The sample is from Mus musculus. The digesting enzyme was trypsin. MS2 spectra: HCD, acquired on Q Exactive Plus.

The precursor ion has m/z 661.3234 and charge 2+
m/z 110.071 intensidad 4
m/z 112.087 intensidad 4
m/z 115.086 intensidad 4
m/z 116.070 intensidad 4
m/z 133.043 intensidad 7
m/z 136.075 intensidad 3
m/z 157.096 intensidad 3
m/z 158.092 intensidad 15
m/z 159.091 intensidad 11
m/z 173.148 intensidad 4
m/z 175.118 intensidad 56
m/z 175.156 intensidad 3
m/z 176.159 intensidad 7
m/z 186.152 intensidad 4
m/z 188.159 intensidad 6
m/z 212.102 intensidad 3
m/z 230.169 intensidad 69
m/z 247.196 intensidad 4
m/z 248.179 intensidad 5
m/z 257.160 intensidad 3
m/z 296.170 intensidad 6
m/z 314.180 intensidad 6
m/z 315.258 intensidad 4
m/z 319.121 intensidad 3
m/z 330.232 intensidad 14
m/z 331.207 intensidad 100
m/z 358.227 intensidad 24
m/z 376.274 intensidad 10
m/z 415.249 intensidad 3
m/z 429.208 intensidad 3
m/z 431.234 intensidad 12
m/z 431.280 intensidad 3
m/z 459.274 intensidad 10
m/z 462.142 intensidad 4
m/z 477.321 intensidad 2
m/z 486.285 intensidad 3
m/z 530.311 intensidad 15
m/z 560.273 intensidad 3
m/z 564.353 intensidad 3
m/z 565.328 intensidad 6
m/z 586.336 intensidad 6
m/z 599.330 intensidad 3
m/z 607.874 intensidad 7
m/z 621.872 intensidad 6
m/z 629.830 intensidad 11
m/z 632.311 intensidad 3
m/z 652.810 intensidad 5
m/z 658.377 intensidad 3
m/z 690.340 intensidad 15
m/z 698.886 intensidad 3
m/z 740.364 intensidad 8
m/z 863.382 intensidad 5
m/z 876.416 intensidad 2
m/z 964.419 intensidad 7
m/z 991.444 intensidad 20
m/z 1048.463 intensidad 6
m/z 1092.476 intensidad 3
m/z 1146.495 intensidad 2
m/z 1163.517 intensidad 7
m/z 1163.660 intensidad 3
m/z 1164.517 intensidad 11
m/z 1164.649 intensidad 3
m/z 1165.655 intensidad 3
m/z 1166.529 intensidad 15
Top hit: [TMT6plex]-QTAC[Carbamidomethyl]WDGVR
Match probability: 0.90
Other contenders: n/a
Mods: a TMT 6/10/11-plex tag on the N-terminus and carbamidomethylation on C4 | Formula: C53[13C]4H89N16[15N]O17S | Mass error: -9.5 ppm | Bond coverage: 8 of 8 | Source protein: Thymocyte nuclear protein 1 (Thyn1, Q91YJ3) | Position in protein: 87-95 | Protein's organism: Mus musculus | Neutral mass: 1320.632 Da
Identified fragments: immonium R-NH3 = 112.087; immonium C(cam) = 133.043; internal-GV = 157.096; y1-NH3 = 158.092; immonium W = 159.091; y1 = 175.118; cleaved tag = 230.169; y2-NH3 = 257.160; y3-NH3 = 314.180; a1 = 330.232; y3 = 331.207; b1 = 358.227; y4-NH3 = 429.208; a2 = 431.280; b2 = 459.274; internal-C[Carbamidomethyl]WD = 462.142; b3 = 530.311; y5 = 632.311; p-NH3^2 = 652.810; b4 = 690.340; y7 = 863.382; b5 = 876.416; y8 = 964.419; b6 = 991.444; b7 = 1048.463